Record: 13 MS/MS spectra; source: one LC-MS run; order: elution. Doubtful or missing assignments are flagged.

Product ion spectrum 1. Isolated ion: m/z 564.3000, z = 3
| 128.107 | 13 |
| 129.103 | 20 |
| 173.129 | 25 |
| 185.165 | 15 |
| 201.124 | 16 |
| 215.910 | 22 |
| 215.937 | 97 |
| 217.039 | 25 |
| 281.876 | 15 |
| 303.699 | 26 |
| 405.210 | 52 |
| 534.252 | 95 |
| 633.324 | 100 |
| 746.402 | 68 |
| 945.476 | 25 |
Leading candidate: VTVDKDSTVIVEGSGGK (90%)
Fragment assignments: 633.324 [y7] | 534.252 [y6] | 746.402 [y8] | 405.210 [y5] | 945.476 [b9] | 173.129 [a2] | 129.103 [y1-H2O] | 201.124 [b2]

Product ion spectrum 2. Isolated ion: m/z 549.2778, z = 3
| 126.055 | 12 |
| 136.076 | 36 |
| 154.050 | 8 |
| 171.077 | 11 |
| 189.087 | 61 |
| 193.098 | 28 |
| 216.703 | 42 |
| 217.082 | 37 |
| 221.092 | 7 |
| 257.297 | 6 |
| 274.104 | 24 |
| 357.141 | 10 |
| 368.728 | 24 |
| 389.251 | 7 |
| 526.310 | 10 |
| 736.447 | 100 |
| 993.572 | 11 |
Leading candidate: SEGYSEGTVPLHTLR (90%)
Fragment assignments: 736.447 [y6] | 189.087 [a2] | 217.082 [b2] | 136.076 [imm Y] | 193.098 [GY-CO internal] | 274.104 [b3] | 368.728 [y6^2] | 526.310 [y4] | 221.092 [GY internal] | 389.251 [y3]

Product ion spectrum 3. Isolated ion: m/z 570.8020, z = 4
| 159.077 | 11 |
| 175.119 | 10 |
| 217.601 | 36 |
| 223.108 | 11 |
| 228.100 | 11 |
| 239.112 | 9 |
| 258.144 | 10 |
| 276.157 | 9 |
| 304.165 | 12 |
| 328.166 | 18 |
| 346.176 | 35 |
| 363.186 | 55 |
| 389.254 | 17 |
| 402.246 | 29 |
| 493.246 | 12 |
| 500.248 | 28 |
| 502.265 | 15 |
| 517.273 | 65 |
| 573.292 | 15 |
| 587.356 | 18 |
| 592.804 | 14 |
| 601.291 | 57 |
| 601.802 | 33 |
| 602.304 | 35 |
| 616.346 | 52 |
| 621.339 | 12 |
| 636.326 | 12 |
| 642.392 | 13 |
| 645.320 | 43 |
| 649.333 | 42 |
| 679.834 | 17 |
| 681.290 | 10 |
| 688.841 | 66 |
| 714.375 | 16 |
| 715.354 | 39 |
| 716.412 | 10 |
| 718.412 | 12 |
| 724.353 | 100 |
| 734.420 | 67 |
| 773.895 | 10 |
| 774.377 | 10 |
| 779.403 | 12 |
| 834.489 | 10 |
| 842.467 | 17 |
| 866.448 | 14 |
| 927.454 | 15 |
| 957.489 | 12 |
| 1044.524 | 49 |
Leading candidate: LKFPTFVASSGTSDKITHSEK (99%)
Fragment assignments: 724.353 [y14^2] | 734.420 [b6] | 688.841 [y13^2] | 601.291 [y5] | 363.186 [y3] | 1044.524 [y9] | 645.320 [y12^2] | 715.354 [y14-H2O^2] | 602.304 [y11^2 isotope] | 346.176 [FPT internal] | 601.802 [y11^2] | 500.248 [y4] | 587.356 [b5] | 328.166 [FPT-H2O internal] | 679.834 [y13-H2O^2] | 389.254 [b3] | 842.467 [y7] | 714.375 [y6] | 573.292 [y10^2] | 592.804 [y11-H2O^2] | 493.246 [FPTF internal] | 636.326 [y12-H2O^2] | 957.489 [y8] | 159.077 [AS internal] | 258.144 [y2-H2O] | 716.412 [b6-H2O] | 773.895 [y15^2] | 276.157 [y2] | 239.112 [TH internal]

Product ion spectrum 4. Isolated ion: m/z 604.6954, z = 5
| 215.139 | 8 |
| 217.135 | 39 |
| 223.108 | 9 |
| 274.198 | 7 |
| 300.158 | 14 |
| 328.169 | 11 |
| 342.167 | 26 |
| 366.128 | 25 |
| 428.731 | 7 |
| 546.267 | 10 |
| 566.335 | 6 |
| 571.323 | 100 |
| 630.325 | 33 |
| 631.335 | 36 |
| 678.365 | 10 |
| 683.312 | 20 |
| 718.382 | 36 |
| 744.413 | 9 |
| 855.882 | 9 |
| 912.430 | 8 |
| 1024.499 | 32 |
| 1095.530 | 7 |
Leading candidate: ERPYHVTIC(cam)NHC(cam)AAIVENHFPEAVR (60%)
Fragment assignments: 571.323 [y5] | 718.382 [y6] | 342.167 [b5^2] | 683.312 [b5] | 300.158 [EAV internal] | 546.267 [b4] | 215.139 [TI internal]

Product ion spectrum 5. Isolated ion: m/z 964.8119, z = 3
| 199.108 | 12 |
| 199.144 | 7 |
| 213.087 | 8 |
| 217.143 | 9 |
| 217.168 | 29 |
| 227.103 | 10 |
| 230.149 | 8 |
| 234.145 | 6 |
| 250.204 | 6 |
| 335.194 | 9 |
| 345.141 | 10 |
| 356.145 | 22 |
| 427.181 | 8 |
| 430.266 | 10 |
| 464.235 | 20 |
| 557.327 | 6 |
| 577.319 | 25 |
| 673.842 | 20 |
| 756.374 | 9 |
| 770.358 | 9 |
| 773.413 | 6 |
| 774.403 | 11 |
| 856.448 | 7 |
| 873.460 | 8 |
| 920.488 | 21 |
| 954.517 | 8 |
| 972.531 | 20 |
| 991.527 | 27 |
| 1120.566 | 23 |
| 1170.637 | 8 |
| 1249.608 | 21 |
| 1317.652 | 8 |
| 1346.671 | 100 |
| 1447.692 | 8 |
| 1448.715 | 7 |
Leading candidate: VVTKESQTVETDQTPEEATEIIETSK (99%)
Fragment assignments: 1346.671 [y12] | 991.527 [y9] | 577.319 [y5] | 1120.566 [y10] | 356.145 [PEE internal] | 920.488 [y8] | 1249.608 [y11] | 464.235 [y4] | 673.842 [y12^2] | 972.531 [b9] | 199.108 [TP internal] | 345.141 [ESQ internal] | 227.103 [PE internal] | 335.194 [y3] | 954.517 [b9-H2O] | 1317.652 [b12] | 1447.692 [y13] | 427.181 [PEEA internal] | 873.460 [b8] | 230.149 [TK internal] | 856.448 [b8-NH3] | 199.144 [b2] | 557.327 [b5] | 234.145 [y2]

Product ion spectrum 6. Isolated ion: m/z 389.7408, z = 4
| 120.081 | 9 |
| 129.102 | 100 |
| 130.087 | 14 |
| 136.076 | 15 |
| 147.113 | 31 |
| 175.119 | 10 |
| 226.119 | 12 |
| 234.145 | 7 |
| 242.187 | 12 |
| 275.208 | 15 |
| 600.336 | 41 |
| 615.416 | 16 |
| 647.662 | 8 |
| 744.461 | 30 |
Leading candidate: VSDKIGVIENLLKK (90%)
Fragment assignments: 129.102 [y1-H2O] | 600.336 [b6] | 147.113 [y1] | 744.461 [y6] | 615.416 [y5] | 275.208 [y2] | 130.087 [y1-NH3] | 242.187 [KI internal]

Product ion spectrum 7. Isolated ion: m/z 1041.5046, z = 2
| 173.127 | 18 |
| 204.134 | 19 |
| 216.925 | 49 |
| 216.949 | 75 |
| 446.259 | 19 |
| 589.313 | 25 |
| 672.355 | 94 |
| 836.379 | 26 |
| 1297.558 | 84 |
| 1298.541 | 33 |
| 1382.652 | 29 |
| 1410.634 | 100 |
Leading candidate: RVFADYTGEEELPELEGK (90%)
Fragment assignments: 1410.634 [b12] | 672.355 [y6] | 1297.558 [b11] | 1382.652 [a12] | 836.379 [b7-NH3] | 589.313 [b5] | 446.259 [y4] | 204.134 [y2]

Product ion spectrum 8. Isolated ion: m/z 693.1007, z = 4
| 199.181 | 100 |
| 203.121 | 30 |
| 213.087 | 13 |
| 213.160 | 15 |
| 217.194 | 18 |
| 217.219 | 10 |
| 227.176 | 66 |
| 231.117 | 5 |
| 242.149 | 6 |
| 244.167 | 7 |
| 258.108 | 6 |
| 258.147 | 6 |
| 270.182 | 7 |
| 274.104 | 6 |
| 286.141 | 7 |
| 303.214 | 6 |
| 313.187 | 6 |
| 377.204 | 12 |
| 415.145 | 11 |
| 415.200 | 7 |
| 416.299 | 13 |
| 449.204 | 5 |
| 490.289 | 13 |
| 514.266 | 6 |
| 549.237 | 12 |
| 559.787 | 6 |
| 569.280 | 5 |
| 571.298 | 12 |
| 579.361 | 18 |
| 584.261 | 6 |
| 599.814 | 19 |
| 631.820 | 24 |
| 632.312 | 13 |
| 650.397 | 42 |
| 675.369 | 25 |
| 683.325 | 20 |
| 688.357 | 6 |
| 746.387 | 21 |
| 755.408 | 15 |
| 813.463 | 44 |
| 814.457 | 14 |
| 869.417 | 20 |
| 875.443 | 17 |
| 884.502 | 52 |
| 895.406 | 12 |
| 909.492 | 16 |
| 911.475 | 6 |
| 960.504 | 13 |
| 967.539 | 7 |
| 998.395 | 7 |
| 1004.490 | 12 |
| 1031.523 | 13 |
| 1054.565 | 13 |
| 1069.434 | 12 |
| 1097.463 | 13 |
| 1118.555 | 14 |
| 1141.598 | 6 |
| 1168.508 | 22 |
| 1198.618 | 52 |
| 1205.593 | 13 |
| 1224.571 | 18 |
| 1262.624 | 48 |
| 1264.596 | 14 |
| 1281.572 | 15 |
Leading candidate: ILVFGHQNPDSDAIGSSM(ox)AYAYLKR (90%)
Fragment assignments: 199.181 [a2] | 227.176 [b2] | 1198.618 [y11-CH4SO] | 884.502 [y7] | 1262.624 [y11] | 813.463 [y6] | 650.397 [y5] | 631.820 [y11^2] | 599.814 [y11-CH4SO^2] | 579.361 [y4] | 909.492 [b8] | 1118.555 [y9] | 1031.523 [y8] | 213.087 [PD internal] | 416.299 [y3] | 1054.565 [y9-CH4SO] | 1205.593 [y10] | 415.145 [PDSD internal] | 967.539 [y8-CH4SO] | 242.149 [AIG internal] | 274.104 [SDA internal] | 258.147 [IGS internal] | 688.357 [y12^2] | 303.214 [y2] | 559.787 [y9^2] | 1141.598 [y10-CH4SO]
Probable co-eluting peptide: LVGAPPGYVGYEEAGQLTEK (3+), giving 213.160 [b2] | 270.182 [b3] | 377.204 [y3] | 490.289 [y4] | 675.369 [y6] | 755.408 [b8] | 875.443 [y8] | 1004.490 [y9] | 1224.571 [y11]

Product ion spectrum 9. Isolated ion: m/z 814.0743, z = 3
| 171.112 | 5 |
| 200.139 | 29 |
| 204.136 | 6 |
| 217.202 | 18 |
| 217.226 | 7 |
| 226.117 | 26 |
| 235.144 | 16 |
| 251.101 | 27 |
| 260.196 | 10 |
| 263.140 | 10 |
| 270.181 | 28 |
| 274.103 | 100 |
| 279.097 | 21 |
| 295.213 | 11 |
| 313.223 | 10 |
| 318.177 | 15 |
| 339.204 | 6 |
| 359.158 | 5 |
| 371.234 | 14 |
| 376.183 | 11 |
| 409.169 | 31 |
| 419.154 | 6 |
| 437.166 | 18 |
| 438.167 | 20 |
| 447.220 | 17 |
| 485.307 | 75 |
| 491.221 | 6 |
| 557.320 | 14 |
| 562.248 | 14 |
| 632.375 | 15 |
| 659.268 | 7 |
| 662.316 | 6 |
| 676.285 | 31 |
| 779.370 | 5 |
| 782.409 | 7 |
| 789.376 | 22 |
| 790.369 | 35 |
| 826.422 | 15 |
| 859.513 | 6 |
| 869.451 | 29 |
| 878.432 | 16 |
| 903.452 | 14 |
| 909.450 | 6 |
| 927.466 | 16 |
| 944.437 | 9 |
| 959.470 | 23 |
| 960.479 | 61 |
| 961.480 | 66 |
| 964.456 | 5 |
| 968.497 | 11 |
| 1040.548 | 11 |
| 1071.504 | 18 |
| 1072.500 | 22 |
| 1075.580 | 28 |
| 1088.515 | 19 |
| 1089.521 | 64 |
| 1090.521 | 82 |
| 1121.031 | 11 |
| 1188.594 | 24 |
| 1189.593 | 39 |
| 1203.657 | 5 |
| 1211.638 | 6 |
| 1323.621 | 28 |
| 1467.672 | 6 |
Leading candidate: AKLEAMSDEDFKSENIFPQIK (90%)
Fragment assignments: 485.307 [y4] | 200.139 [b2] | 1075.580 [y9] | 632.375 [y5] | 1121.031 [y19^2] | 295.213 [b3-H2O] | 260.196 [y2] | 313.223 [b3] | 1203.657 [y10] | 964.456 [y16^2]

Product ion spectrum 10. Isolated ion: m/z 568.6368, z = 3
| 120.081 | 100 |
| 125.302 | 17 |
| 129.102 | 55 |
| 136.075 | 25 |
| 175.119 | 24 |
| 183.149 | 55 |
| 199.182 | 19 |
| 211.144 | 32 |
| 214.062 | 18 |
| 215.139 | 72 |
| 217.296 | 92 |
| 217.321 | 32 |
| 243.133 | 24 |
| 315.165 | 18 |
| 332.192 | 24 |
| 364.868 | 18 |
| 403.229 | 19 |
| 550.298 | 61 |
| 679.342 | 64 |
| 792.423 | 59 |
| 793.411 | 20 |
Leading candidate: NSQQIDLILEFANAK (90%)
Fragment assignments: 120.081 [imm F] | 215.139 [LE-CO internal] | 679.342 [y6] | 550.298 [y5] | 792.423 [y7] | 129.102 [y1-H2O] | 243.133 [LE internal] | 332.192 [y3] | 403.229 [y4] | 315.165 [y3-NH3]

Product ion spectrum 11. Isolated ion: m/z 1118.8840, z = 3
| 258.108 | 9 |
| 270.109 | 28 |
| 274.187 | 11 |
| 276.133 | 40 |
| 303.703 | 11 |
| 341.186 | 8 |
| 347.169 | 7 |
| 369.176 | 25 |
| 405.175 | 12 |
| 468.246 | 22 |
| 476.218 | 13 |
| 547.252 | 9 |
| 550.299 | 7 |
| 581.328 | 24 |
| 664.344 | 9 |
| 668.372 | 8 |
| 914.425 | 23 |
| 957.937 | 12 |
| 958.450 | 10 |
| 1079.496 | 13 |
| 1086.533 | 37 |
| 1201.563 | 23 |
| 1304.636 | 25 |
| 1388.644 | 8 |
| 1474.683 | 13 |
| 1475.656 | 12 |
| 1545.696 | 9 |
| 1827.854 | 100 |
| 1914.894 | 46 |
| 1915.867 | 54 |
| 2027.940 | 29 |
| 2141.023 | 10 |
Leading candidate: IAFQEASPGDVVLLSPANASWDMYKNFEVR (90%)
Fragment assignments: 1827.854 [y15] | 1914.894 [y16] | 276.133 [FQ internal] | 1086.533 [y8] | 2027.940 [y17] | 270.109 [PGD internal] | 369.176 [PGDV internal] | 1304.636 [y23^2] | 581.328 [PGDVVL internal] | 914.425 [y15^2] | 1201.563 [y9] | 468.246 [PGDVV internal] | 1474.683 [y11] | 405.175 [FQE internal] | 957.937 [y16^2] | 274.187 [y2] | 2141.023 [y18] | 258.108 [QE internal] | 1545.696 [y12] | 664.344 [y5] | 550.299 [y4] | 347.169 [AFQ internal]

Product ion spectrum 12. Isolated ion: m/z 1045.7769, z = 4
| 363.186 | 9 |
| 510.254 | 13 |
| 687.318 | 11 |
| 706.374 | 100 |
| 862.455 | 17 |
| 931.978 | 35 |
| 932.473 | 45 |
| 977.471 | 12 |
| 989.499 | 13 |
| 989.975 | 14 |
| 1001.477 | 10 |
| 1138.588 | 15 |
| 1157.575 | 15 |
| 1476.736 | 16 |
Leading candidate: MGSTAVDMIKNDSELELAALLDPFAAEKEIDGVPVFTDK (60%)
Fragment assignments: 706.374 [y6] | 932.473 [y17^2 isotope] | 931.978 [y17^2] | 510.254 [y4] | 989.499 [y18^2] | 363.186 [y3]

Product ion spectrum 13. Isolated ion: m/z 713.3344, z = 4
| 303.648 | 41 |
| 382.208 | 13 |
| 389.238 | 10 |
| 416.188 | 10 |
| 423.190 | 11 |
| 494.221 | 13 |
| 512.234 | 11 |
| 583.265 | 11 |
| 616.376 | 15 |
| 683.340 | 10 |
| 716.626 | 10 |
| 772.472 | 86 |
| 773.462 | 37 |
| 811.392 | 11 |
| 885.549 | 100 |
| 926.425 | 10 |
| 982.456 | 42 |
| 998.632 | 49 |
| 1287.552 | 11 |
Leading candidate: EDLTAAFESASQEALSAFGNGAMYLEK (60%)
Fragment assignments: 982.456 [y9] | 583.265 [b6-H2O] | 811.392 [y7] | 512.234 [b5-H2O] | 683.340 [y5] | 389.238 [y3]
Probable co-eluting peptide: LGANAILGVSIAVAR (2+), giving 616.376 [y6] | 772.472 [y8] | 885.549 [y9] | 998.632 [y10]

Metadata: The sample was taken from Streptococcus mutans serotype C. Conditions of this sample: material: cytoplasmic membrane; medium: Terleckyj defined medium; genotype: srtA deletion. The peptides result from digestion with trypsin. Mass spectrometer used: Q Exactive HF.